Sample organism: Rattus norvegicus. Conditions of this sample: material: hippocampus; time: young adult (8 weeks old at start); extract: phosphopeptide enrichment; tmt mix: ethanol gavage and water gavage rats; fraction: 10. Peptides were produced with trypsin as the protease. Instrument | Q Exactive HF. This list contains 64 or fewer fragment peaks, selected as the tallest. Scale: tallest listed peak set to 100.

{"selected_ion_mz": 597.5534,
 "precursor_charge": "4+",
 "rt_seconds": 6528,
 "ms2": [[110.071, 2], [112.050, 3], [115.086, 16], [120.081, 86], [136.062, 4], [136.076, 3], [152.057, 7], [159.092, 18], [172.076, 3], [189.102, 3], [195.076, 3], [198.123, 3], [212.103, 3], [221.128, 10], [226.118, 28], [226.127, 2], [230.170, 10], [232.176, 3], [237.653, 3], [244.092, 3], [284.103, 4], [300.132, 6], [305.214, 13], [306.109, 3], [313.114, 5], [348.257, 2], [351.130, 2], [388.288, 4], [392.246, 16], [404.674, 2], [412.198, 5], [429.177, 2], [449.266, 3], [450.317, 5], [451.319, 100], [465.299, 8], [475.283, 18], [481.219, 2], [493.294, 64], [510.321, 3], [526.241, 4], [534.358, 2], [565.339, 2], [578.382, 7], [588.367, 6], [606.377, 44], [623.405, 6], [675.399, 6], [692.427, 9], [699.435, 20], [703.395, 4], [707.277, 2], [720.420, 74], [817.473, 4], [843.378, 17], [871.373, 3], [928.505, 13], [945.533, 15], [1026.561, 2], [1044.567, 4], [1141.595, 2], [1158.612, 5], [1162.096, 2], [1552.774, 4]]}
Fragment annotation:
mz,ion
120.081,Imm-F
159.092,Imm-W
198.123,internal PQ-CO
212.103,internal NP
226.118,internal PQ
244.092,internal NE
305.214,cleaved tag
392.246,b1
412.198,internal PQW
451.319,y1
465.299,a2
475.283,b2-H2O
493.294,b2
526.241,internal NPQW
578.382,a3
588.367,b3-H2O
606.377,b3
692.427,a4
699.435,y3
703.395,b4-NH3
720.420,b4
817.473,b5
928.505,b6-NH3
945.533,b6
1044.567,y6-H3PO4
1158.612,y7-H3PO4
Candidates, best first:
  [+304.2071]-STLNPQWNES[+79.9663]FTFK[+304.2071], 98%
Modified residues: a TMTpro tag on the N-terminus, phosphorylation on S10 and a TMTpro tag on K14
Mass error: -0.4 ppm
Cleavages seen: 8 of 13
From protein: Protein kinase C alpha type (Prkca, P05696)
Order not fixed by the main ion series: W7-F11, T12-F13